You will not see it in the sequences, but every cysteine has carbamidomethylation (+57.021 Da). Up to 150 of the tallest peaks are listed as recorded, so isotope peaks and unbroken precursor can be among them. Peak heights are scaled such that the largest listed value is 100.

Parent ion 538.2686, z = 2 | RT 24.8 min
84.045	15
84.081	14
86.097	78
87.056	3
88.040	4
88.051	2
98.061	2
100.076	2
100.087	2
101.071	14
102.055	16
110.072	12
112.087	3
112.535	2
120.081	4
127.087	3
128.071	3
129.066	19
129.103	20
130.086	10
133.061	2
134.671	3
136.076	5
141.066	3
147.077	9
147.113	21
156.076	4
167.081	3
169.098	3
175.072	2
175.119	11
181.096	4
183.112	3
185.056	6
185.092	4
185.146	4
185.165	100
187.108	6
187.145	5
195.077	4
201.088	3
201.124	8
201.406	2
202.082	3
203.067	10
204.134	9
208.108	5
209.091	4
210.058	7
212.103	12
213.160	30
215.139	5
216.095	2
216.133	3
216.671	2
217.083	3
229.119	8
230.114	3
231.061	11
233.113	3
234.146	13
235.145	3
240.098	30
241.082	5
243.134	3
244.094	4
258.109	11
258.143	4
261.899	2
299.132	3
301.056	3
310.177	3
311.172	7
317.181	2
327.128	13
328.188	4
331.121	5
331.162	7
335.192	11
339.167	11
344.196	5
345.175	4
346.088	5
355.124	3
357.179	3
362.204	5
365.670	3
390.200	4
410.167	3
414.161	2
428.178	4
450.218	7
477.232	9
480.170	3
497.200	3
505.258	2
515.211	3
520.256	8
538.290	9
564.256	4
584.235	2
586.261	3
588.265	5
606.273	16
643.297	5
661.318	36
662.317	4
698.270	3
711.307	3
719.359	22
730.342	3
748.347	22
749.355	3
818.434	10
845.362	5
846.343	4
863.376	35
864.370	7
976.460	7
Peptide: VLDSPNDTSK (confidence 0.99)
Chemical formula: C44H74N12O19; Calculated monoisotopic mass: 1074.5193 Da; Explained intensity: 55%; Cleavages seen: 9 of 9; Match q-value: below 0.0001; Protein: Ras GTPase-activating protein-binding protein gtbp-1 (gtbp-1, Q21351)
What each peak is: 84.081 [immonium K-NH3] | 86.097 [immonium L/I] | 87.056 [immonium N] | 88.040 [immonium D] | 129.103 [y1-H2O] | 130.086 [y1-NH3] | 147.113 [y1] | 167.081 [int(SP-H2O)] | 175.072 [int(DS-CO)] | 185.056 [int(DS-H2O)] | 185.092 [int(SP)] | 185.165 [a2] | 201.124 [int(LD-CO)] | 203.067 [int(DS)] | 212.103 [int(PN)] | 213.160 [b2] | 216.133 [y2-H2O] | 217.083 [int(DT)] | 229.119 [int(LD)] | 234.146 [y2] | 310.177 [b3-H2O] | 317.181 [y3-H2O] | 327.128 [int(PND)] | 328.188 [b3] | 331.162 [y6++] | 335.192 [y3] | 365.670 [y7-H2O++] | 414.161 [int(DSPN)] | 428.178 [int(PNDT)] | 450.218 [y4] | 515.211 [int(PNDTS)] | 564.256 [y5] | 643.297 [y6-H2O] | 661.318 [y6] | 662.317 [y6 M+1] | 730.342 [y7-H2O] | 748.347 [y7] | 749.355 [y7 M+1] | 845.362 [y8-H2O] | 846.343 [y8-NH3] | 863.376 [y8] | 976.460 [y9]

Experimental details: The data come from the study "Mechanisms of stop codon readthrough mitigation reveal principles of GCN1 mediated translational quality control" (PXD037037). Species listed for the study: Caenorhabditis elegans and Homo sapiens. Proteins were cut into peptides with trypsin. MS2 spectra: HCD, acquired on Q Exactive HF.